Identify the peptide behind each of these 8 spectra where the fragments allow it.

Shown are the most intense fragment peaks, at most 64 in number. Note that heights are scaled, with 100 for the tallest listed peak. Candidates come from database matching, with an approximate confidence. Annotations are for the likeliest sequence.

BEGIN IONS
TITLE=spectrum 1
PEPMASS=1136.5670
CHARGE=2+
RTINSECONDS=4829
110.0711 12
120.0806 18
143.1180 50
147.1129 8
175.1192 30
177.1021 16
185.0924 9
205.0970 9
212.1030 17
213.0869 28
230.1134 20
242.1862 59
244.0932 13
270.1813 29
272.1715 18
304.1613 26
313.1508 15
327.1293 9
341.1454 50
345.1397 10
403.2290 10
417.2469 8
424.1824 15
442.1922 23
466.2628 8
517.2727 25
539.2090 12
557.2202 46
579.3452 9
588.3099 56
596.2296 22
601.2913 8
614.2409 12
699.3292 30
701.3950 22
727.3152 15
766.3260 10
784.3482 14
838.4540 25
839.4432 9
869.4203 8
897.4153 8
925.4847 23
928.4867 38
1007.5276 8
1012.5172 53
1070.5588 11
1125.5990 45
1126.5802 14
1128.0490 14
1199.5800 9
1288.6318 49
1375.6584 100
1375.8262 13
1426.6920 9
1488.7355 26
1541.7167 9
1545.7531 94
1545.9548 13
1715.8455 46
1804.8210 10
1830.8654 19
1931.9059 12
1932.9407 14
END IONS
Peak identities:
110.0711 → imm H
175.1192 → y(1)
185.0924 → a(2)
212.1030 → int(QT-H2O)
213.0869 → b(2)
230.1134 → int(QT)
244.0932 → int(DQ)
304.1613 → y(2)
313.1508 → a(3)
327.1293 → int(DQT-H2O)
341.1454 → b(3)
345.1397 → int(DQT)
403.2290 → y(3)
424.1824 → b(4)-H2O
442.1922 → b(4)
517.2727 → y(4)
539.2090 → b(5)-H2O
557.2202 → b(5)
588.3099 → y(5)
596.2296 → b(6)-H2O
614.2409 → b(6)
701.3950 → y(6)
784.3482 → b(8)
838.4540 → y(7)
869.4203 → b(17)-H2O++
925.4847 → y(8)
1012.5172 → y(9)
1125.5990 → y(10)
1128.0490 → parent-NH3++
Interpretation: PDQTDGLGLSYLSSHIANVER - 0.99
Chemical formula: C97H154N28O35 | Calculated monoisotopic mass: 2271.1131 Da | Intensity explained: 45% | Backbone bonds with an ion: 16 of 20 | Precursor neutral mass: 2271.119 Da

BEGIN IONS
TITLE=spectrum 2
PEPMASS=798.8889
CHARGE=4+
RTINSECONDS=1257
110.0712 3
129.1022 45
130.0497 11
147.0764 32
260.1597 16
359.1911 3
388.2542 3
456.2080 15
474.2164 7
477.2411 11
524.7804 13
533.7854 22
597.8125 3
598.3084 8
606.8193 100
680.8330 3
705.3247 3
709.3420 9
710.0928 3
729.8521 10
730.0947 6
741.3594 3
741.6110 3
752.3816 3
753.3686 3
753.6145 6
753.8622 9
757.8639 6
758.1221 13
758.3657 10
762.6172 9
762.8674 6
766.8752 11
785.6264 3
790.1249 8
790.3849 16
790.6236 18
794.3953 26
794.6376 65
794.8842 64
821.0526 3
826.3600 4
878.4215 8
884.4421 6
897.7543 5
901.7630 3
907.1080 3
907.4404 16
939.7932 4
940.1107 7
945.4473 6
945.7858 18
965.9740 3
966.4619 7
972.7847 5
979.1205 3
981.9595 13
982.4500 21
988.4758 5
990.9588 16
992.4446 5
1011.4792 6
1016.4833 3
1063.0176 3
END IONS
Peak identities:
110.0712 → imm H
130.0497 → y(1)-NH3
147.0764 → y(1)
260.1597 → y(2)
359.1911 → b(3)
388.2542 → y(3)
456.2080 → b(4)-H2O
474.2164 → b(4)
597.8125 → y(10)-H2O++
598.3084 → y(10)-NH3++
606.8193 → y(10)++
709.3420 → y(24)++++
741.3594 → y(25)++++
741.6110 → y(25)++++ 13C
794.3953 → parent-H2O++++
794.6376 → parent-NH3++++
794.8842 → parent-NH3++++ 13C
826.3600 → b(7)
884.4421 → y(15)++
907.1080 → y(23)+++
945.4473 → y(24)+++
945.7858 → y(24)+++ 13C
965.9740 → y(16)++
981.9595 → b(17)-H2O++
982.4500 → b(17)-NH3++
990.9588 → b(17)++
1063.0176 → y(18)++
Interpretation: ETKN[Deamidated]SHQNKGHYQNVVDVREEHSSKLQ - 0.85
Chemical formula: C133H210N44O48 | Calculated monoisotopic mass: 3191.5344 Da | Intensity explained: 59% | Backbone bonds with an ion: 11 of 26 | Precursor neutral mass: 3191.526 Da

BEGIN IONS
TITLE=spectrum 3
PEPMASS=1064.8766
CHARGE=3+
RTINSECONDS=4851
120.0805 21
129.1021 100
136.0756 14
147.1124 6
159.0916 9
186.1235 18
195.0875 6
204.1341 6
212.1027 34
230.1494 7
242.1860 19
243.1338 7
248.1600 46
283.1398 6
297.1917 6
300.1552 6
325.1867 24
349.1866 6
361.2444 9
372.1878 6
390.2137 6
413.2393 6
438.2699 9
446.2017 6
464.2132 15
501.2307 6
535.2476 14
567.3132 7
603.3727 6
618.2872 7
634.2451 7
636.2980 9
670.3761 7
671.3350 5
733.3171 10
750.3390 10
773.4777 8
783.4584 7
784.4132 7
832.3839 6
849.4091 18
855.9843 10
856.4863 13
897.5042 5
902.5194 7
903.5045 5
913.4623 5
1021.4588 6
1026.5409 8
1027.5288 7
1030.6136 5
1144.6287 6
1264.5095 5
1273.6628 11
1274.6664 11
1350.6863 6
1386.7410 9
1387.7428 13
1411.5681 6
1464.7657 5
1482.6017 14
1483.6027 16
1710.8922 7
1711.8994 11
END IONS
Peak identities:
120.0805 → imm F
136.0756 → imm Y
230.1494 → y(2)-H2O
248.1600 → y(2)
283.1398 → int(APN)
300.1552 → int(EGL)
325.1867 → int(PNI)
349.1866 → b(3)
361.2444 → y(3)
372.1878 → int(ENK)
413.2393 → int(GLEL)
438.2699 → int(PNIL)
446.2017 → b(4)-H2O
464.2132 → b(4)
501.2307 → int(ENKE)
535.2476 → b(5)
567.3132 → int(PNILE)
603.3727 → y(5)
618.2872 → b(6)-H2O
636.2980 → b(6)
733.3171 → b(7)-NH3
750.3390 → b(7)
773.4777 → y(7)
832.3839 → b(8)-NH3
849.4091 → b(8)
855.9843 → y(15)++
856.4863 → y(15)++ 13C
902.5194 → y(8)
1021.4588 → b(10)
1030.6136 → y(9)
Interpretation: YGKDATNVGDEGGFAPNILENKEGLELLKT - 0.90
Chemical formula: C140H222N36O49 | Calculated monoisotopic mass: 3191.5986 Da | Intensity explained: 45% | Backbone bonds with an ion: 14 of 29 | Precursor neutral mass: 3191.608 Da

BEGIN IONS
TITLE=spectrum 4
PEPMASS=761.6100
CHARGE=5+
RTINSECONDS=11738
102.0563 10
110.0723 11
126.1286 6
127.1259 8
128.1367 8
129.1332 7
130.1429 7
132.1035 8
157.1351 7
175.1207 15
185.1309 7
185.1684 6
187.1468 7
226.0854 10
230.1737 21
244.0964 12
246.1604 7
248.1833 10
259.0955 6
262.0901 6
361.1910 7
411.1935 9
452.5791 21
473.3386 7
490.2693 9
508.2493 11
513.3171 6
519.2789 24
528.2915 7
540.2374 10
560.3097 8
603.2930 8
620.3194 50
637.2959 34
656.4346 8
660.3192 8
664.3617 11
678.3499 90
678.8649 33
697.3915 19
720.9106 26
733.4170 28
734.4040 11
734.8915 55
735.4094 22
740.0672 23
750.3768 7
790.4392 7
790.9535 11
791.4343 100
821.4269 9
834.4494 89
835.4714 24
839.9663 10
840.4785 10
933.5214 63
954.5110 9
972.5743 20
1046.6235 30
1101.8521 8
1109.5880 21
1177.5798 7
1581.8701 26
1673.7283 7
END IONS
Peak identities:
102.0563 → imm E
110.0723 → imm H
157.1351 → int(LA-CO)
175.1207 → y(1)
185.1309 → int(LA)
226.0854 → int(NE-H2O)
244.0964 → int(NE)
246.1604 → y(2)
259.0955 → int(EE)
262.0901 → int(TC[Carbamidomethyl])
411.1935 → int(PPSE)
490.2693 → b(13)+++
508.2493 → int(PPPSE)
519.2789 → y(4)
540.2374 → int(PPSEE)
560.3097 → b(15)+++
603.2930 → y(5)-NH3
620.3194 → y(5)
637.2959 → int(PPPSEE)
678.3499 → b(12)++
733.4170 → y(6)
734.8915 → b(13)++
740.0672 → b(20)+++
791.4343 → b(14)++
834.4494 → y(7)
839.9663 → b(15)++
933.5214 → y(8)
1046.6235 → y(9)
1109.5880 → b(20)++
1581.8701 → b(14)
Interpretation: TKSGN[Deamidated]TFRPEVHLLPPPSEELALNELVTLTC[Carbamidomethyl]LAR - 0.90
Chemical formula: C168H275N45O53S | Calculated monoisotopic mass: 3802.9928 Da | Intensity explained: 67% | Backbone bonds with an ion: 13 of 33 | Precursor neutral mass: 3803.014 Da

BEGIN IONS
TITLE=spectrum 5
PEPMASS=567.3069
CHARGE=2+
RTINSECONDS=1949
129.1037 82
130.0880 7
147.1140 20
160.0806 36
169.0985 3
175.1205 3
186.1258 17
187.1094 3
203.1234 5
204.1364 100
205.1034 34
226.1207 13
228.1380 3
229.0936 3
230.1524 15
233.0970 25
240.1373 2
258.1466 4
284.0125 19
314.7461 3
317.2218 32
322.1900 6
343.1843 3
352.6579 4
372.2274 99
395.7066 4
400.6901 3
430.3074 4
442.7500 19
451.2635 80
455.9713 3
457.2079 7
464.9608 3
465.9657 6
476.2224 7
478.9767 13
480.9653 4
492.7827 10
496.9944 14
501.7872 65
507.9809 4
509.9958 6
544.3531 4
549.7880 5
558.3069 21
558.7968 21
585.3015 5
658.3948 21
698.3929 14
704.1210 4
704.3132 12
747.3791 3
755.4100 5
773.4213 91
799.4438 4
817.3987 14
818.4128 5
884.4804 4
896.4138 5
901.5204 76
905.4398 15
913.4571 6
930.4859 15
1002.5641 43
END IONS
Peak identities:
129.1037 → y(1)-H2O
130.0880 → y(1)-NH3
147.1140 → y(1)
186.1258 → y(2)-H2O
187.1094 → y(2)-NH3
204.1364 → y(2)
205.1034 → a(2)
228.1380 → int(NL)
229.0936 → int(NN)
230.1524 → int(TK)
233.0970 → b(2)
317.2218 → y(3)
343.1843 → b(3)-H2O
352.6579 → b(6)++
400.6901 → b(7)-NH3++
430.3074 → y(4)
442.7500 → y(8)-NH3++
451.2635 → y(8)++
457.2079 → int(DNNL)
476.2224 → b(4)
492.7827 → y(9)-H2O++
501.7872 → y(9)++
544.3531 → y(5)
558.3069 → parent-H2O++
558.7968 → parent-NH3++
658.3948 → y(6)
704.3132 → b(6)
755.4100 → y(7)-H2O
773.4213 → y(7)
817.3987 → b(7)
884.4804 → y(8)-NH3
901.5204 → y(8)
913.4571 → b(8)-NH3
930.4859 → b(8)
1002.5641 → y(9)
Interpretation: MTKDNNLLGK - 0.99
Chemical formula: C47H84N14O16S | Calculated monoisotopic mass: 1132.5910 Da | Intensity explained: 74% | Backbone bonds with an ion: 9 of 9 | Precursor neutral mass: 1132.599 Da

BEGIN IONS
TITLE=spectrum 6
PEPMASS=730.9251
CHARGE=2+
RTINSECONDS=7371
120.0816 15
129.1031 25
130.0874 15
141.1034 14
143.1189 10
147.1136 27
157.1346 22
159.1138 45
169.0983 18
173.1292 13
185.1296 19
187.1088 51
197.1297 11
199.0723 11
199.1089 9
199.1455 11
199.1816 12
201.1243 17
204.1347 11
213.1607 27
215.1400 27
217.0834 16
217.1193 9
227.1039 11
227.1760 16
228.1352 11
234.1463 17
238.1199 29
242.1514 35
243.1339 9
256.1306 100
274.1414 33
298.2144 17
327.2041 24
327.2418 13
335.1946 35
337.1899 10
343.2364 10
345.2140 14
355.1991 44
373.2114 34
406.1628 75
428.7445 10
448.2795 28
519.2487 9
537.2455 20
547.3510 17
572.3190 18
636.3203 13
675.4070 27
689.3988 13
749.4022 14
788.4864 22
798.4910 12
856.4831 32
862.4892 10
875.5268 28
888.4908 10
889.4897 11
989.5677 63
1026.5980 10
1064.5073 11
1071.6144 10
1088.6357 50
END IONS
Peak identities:
129.1031 → y(1)-H2O
130.0874 → y(1)-NH3
147.1136 → y(1)
159.1138 → a(2)
169.0983 → b(2)-H2O
173.1292 → int(SI-CO)
187.1088 → b(2)
197.1297 → int(LT-H2O)
199.1455 → int(VV)
201.1243 → int(SI)
213.1607 → int(VL)
215.1400 → int(LT)
217.1193 → y(2)-NH3
228.1352 → int(QV)
234.1463 → y(2)
242.1514 → int(IQ)
256.1306 → b(3)-H2O
274.1414 → b(3)
335.1946 → y(3)
345.2140 → a(4)
355.1991 → b(4)-H2O
373.2114 → b(4)
448.2795 → y(4)
547.3510 → y(5)
675.4070 → y(6)
788.4864 → y(7)
875.5268 → y(8)
989.5677 → y(9)
1071.6144 → y(10)-NH3
1088.6357 → y(10)
Interpretation: VSSVVNSIQVLTSK - 0.99
Chemical formula: C63H113N17O22 | Calculated monoisotopic mass: 1459.8246 Da | Intensity explained: 61% | Backbone bonds with an ion: 12 of 13 | Precursor neutral mass: 1459.836 Da

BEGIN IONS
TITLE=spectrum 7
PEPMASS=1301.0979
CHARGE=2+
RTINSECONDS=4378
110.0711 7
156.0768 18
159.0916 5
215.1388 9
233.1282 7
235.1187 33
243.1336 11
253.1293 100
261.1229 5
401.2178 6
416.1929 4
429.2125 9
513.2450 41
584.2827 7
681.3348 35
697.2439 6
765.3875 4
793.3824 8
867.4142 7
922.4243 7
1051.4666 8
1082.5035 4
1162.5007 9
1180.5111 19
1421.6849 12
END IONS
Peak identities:
110.0711 → imm H
156.0768 → y(1)
159.0916 → imm W
215.1388 → a(2)
233.1282 → int(PY-CO)
235.1187 → y(2)-H2O
243.1336 → b(2)
253.1293 → y(2)
261.1229 → int(PY)
416.1929 → y(3)
429.2125 → int(PAPY)
513.2450 → y(4)
584.2827 → y(5)
681.3348 → y(6)
765.3875 → a(7)
793.3824 → b(7)
867.4142 → y(7)
922.4243 → b(8)
1051.4666 → b(9)
1082.5035 → y(9)
1162.5007 → b(10)-H2O
1180.5111 → b(10)
1421.6849 → y(12)
Interpretation: EIIQN[Deamidated]GHEEEPLENTWPAPYPH - 0.90; or EIIQ[Deamidated]NGHEEEPLENTWPAPYPH - 0.10
Chemical formula: C117H165N29O39 | Calculated monoisotopic mass: 2600.1819 Da | Intensity explained: 97% | Backbone bonds with an ion: 13 of 21 | Precursor neutral mass: 2600.181 Da

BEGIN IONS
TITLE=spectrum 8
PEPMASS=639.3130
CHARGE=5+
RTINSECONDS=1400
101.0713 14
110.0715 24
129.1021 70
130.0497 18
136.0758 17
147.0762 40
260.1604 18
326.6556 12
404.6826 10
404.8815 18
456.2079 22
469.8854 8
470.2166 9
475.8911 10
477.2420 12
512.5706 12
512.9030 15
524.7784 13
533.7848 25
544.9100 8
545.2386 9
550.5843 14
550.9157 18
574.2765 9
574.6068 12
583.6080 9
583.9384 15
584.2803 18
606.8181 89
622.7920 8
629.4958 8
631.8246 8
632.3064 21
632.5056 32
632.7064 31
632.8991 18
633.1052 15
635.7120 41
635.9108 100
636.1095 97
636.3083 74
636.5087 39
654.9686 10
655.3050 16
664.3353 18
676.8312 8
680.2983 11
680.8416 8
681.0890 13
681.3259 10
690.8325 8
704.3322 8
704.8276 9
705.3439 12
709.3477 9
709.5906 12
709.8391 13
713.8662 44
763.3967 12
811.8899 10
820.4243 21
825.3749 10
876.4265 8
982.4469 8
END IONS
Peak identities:
101.0713 → imm Q
110.0715 → imm H
130.0497 → y(1)-NH3
136.0758 → imm Y
147.0762 → y(1)
260.1604 → y(2)
404.6826 → b(7)-H2O++
404.8815 → y(10)+++
456.2079 → b(4)-H2O
475.8911 → b(12)+++
606.8181 → y(10)++
622.7920 → b(11)-H2O++
635.7120 → parent-H2O^5
635.9108 → parent-NH3^5
636.1095 → parent-NH3^5 13C
636.3083 → parent-NH3^5 13C2
636.5087 → parent-NH3^5 13C3
664.3353 → y(11)++
680.2983 → b(6)-H2O
713.8662 → y(12)++
763.3967 → y(13)++
820.4243 → y(14)++
825.3749 → b(14)-H2O++
982.4469 → b(17)-NH3++
Interpretation: ETKN[Deamidated]SHQNKGHYQNVVDVREEHSSKLQ - 0.45; or ETKNSHQNKGHYQ[Deamidated]NVVDVREEHSSKLQ - 0.20; or ETKNSHQN[Deamidated]KGHYQNVVDVREEHSSKLQ - 0.15; or ETKNSHQNKGHYQN[Deamidated]VVDVREEHSSKLQ - 0.05
Precursor neutral mass: 3191.529 Da

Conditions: Biological source: Homo sapiens. Fragmentation mode: HCD.